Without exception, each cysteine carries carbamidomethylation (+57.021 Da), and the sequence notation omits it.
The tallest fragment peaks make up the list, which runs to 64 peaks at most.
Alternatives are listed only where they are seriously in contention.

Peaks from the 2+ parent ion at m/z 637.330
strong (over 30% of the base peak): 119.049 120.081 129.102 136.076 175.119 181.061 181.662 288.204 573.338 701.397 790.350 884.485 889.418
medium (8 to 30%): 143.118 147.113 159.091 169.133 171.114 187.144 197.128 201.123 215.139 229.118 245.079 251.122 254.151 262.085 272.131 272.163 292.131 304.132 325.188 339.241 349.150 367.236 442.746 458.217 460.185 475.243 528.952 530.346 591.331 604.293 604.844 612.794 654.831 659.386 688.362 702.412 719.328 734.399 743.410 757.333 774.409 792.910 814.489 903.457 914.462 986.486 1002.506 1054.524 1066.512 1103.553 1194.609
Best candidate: GITLVADEWNR - 99%
PTMs: none
Molecular formula: C56H88N16O18
Intensity explained: 28%
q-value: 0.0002
Protein match: Possible peroxidase BpoB (Non-haem peroxidase) (bpoB, O06575)
Protein's organism: Mycobacterium tuberculosis
Residues whose order the peaks leave open: G1-I2, A6-D7, W9-N10
Annotation: a2 = 143.12 | immonium W = 159.09 | b2 = 171.11 | y1 = 175.12 | b3-H2O = 254.15 | b3 = 272.16 | b4-H2O = 367.24 | y3-NH3 = 458.22 | y3 = 475.24 | y4 = 604.29 | y6 = 790.35 | y7 = 889.42 | y8 = 1002.51 | y9 = 1103.55

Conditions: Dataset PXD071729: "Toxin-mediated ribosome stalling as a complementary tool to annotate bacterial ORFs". This one is from Mycobacterium tuberculosis H37Rv. Peptides were generated by digestion with trypsin. Acquisition instrument: Orbitrap Eclipse.